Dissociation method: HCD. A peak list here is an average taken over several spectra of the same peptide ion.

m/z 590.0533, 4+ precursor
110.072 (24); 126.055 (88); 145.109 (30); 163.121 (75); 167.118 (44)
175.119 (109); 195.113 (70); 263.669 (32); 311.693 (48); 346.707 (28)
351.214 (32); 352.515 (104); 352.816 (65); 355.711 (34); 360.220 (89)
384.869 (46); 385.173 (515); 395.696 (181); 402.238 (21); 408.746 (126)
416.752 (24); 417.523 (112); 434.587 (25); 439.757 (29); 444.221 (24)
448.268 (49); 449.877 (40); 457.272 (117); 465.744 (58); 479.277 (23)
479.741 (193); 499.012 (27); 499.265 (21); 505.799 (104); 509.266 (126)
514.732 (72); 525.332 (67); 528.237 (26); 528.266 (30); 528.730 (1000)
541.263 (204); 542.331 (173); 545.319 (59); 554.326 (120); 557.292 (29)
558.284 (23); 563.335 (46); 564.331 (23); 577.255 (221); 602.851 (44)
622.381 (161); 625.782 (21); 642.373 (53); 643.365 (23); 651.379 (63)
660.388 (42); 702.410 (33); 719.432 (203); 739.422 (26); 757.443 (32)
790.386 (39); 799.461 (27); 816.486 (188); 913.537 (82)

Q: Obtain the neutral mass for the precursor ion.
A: Taking the proton mass 1.00728 off the m/z and then multiplying by 4 gives 2356.184 Da.

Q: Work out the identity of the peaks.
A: {"cleaved tag": 145.109, "internal PP-CO": 167.118, "y1": 175.119, "internal PP": 195.113, "b3-H3PO4++": 263.669, "y5++": 311.693, "internal PPR": 351.214, "y6++": 360.220, "b8+++": 385.173, "b5-H3PO4++": 395.696, "y11+++": 402.238, "y7++": 408.746, "b9+++": 417.523, "y12+++": 434.587, "b6-H3PO4++": 444.221, "internal PPPR": 448.268, "b10+++": 449.877, "y8++": 457.272, "b7-H3PO4++": 479.741, "y9++": 505.799, "y4": 525.332, "b8-H3PO4++": 528.266, "b7++": 528.730, "internal PPPPR": 545.319, "y10++": 554.326, "b8++": 577.255, "y11++": 602.851, "y5": 622.381, "b9++": 625.782, "internal PPPPPR": 642.373, "internal PPPPPR 13C": 643.365, "y12++": 651.379, "y6-NH3": 702.410, "y6": 719.432, "b5-H3PO4": 790.386, "y7-NH3": 799.461, "y7": 816.486, "y8": 913.537}

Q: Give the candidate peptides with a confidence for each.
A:
1) [iTRAQ4plex]-RRS[Phospho]PS[Phospho]PAPPPPPPPPPPRR, 0.99

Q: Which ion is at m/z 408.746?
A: At m/z 408.746 the ion is y7++, which denotes the last 7 residues (PPPPPRR), charge 2+.

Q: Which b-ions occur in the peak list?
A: b7, b8, b9 and b10.